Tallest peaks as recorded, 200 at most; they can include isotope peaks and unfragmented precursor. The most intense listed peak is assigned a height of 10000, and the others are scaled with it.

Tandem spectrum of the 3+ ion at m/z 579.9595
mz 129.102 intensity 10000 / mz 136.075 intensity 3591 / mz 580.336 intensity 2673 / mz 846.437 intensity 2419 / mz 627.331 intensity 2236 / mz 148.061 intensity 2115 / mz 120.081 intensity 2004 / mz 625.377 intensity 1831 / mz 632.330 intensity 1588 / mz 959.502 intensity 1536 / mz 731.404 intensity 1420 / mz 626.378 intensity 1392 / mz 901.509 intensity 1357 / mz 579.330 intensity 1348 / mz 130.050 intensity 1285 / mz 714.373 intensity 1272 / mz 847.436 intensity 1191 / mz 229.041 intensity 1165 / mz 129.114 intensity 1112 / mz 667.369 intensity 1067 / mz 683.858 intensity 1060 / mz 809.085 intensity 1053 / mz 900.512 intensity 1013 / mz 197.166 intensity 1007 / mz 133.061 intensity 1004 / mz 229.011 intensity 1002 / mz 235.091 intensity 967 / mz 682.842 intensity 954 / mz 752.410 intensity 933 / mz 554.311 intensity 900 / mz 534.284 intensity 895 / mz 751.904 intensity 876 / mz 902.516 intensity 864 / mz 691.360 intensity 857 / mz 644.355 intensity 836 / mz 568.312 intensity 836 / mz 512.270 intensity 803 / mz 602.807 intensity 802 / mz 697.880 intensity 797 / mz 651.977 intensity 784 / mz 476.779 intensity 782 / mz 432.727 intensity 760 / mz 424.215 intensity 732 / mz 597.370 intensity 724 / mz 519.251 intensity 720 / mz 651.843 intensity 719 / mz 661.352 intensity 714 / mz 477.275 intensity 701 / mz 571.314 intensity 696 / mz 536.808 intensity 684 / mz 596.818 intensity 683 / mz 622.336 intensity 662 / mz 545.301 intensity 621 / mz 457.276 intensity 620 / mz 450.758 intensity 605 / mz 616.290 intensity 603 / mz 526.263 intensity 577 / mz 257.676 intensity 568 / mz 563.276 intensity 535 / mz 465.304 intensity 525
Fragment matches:
133.061 → y1
519.251 → y4
632.330 → y5
731.404 → y6
846.437 → y7
959.502 → y8
616.290 → b5
714.373 → y6-NH3
129.114 → imm(R)
136.075 → imm(Y)
847.436 → y7 M+1
Best match: KDDEKYLDVIRETN (99%)
Modifications: none | Cleavages seen: 7 of 13 | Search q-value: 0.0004 | Organism: Homo sapiens | Precursor neutral mass: 1736.857 Da | Residues the ladder does not order: K1-K5, R11-T13

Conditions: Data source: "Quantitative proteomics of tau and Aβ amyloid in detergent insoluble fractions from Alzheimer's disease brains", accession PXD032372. The sample was prepared from Homo sapiens. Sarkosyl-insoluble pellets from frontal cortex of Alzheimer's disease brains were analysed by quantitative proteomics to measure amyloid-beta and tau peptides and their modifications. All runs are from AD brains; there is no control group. Experimental condition: material: frontal cortex; clinical group: Alzheimer's disease. The digest was prepared with Lys-N. Recorded with HCD fragmentation (instrument: Orbitrap Eclipse).